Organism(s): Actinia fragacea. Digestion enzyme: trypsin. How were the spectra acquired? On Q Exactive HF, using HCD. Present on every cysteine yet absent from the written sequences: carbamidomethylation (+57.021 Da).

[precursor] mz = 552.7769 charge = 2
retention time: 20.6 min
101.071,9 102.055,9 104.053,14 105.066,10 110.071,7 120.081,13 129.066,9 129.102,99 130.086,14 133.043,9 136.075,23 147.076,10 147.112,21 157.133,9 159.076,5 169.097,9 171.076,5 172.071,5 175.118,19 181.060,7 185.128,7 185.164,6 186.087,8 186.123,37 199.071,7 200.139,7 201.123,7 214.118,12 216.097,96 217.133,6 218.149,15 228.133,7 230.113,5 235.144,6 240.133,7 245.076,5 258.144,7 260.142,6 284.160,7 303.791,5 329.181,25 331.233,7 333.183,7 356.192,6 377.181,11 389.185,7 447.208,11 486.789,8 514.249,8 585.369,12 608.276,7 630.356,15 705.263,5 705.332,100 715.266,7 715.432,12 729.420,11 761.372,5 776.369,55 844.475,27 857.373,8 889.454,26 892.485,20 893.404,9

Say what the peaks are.
imm(M) = 104.05; y1 = 175.12; b2-NH3 = 199.07; b2 = 216.10; b3 = 329.18; y5 = 608.28; y6 = 705.33; y7 = 776.37; y8 = 889.45

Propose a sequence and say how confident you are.
TNIAPNTAM(+15.99)R
Match probability: 99%
Likely interfering peptide: NVYVGAQVQK/2 at m/z 553.30, with y1 = 147.11; b2 = 214.12; b3 = 377.18; y6 = 630.36; y7 = 729.42; y8 = 892.49